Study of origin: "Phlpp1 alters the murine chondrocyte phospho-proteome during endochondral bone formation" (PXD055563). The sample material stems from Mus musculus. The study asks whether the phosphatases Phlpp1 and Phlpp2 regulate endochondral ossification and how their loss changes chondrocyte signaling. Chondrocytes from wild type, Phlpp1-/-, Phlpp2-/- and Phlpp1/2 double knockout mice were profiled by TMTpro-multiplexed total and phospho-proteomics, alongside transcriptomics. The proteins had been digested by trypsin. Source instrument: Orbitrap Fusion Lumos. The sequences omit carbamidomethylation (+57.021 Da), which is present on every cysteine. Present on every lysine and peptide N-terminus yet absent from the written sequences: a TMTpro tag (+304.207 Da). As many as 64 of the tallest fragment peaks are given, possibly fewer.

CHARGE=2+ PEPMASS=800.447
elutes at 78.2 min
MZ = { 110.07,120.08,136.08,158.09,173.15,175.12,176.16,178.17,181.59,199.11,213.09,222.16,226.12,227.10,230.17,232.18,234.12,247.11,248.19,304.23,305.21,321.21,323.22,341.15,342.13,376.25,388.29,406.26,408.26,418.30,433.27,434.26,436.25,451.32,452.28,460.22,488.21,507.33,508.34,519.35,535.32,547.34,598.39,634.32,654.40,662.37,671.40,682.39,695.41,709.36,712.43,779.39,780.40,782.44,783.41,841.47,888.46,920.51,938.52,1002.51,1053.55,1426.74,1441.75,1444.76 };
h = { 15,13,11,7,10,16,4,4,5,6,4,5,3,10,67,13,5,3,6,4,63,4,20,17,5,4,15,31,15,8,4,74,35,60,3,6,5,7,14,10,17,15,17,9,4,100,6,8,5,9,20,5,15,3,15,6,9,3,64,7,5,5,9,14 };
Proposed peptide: EIDPENFK
Probability correct: 0.99
Modifications: only the fixed ones
Molecular formula: C60[13C]14H116N12[15N]4O22
Theoretical neutral mass: 1598.8801 Da
Bonds covered: 7 of 7
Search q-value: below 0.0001
Protein: Small subunit processome component 20 homolog (Utp20, Q5XG71)
Protein positions: 2413-2420
Precursor neutral mass: 1598.879 Da
Fragment annotation:
mz,ion
120.08,imm. F
199.11,int PE-CO
213.09,int DP
227.10,int PE
305.21,whole tag
341.15,int PEN
342.13,int DPE
406.26,a(1)
434.26,b(1)
451.32,y(1)
488.21,int PENF
519.35,a(2)
547.34,b(2)
598.39,y(2)
662.37,b(3)
695.41,y(3)-NH3
712.43,y(3)
841.47,y(4)
888.46,b(5)
920.51,y(5)-H2O
938.52,y(5)
1002.51,b(6)
1053.55,y(6)